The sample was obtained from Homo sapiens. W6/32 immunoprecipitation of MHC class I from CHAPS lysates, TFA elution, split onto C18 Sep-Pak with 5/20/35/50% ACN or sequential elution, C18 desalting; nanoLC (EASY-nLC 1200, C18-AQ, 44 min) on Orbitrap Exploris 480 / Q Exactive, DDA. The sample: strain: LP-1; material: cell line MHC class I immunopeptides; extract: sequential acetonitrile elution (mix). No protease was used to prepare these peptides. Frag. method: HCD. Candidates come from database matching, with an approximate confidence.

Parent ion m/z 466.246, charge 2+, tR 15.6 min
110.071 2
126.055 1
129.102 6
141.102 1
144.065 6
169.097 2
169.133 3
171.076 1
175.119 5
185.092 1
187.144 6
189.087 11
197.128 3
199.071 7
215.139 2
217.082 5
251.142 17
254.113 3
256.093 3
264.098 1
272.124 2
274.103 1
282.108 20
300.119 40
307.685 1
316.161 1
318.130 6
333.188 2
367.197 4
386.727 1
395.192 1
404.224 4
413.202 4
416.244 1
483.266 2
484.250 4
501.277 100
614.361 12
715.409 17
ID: DTTLPASAR
How sure: 0.99
Close rivals: none close
Mods: none | Molecular formula: C38H66N12O15 | Cleavages seen: 6 of 8 | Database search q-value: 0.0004 | Source protein: Hyaluronan mediated motility receptor (HMMR, O75330) | Residues: 59-67 | Taxon: Homo sapiens | Measured neutral mass: 930.477 Da | Order taken from the database: D1-T2, S7-A8
Assignments:
ion	m/z
internal PA-CO	141.102
internal PA	169.097
y1	175.119
internal TL-CO	187.144
a2	189.087
internal TL-H2O	197.128
b2-H2O	199.071
internal TL	215.139
b2	217.082
y5++	251.142
b3-H2O	300.119
y6++	307.685
y3-NH3	316.161
b3	318.130
y3	333.188
y4	404.224
b4-H2O	413.202
y5-H2O	483.266
y5-NH3	484.250
y5	501.277
y6	614.361
y7	715.409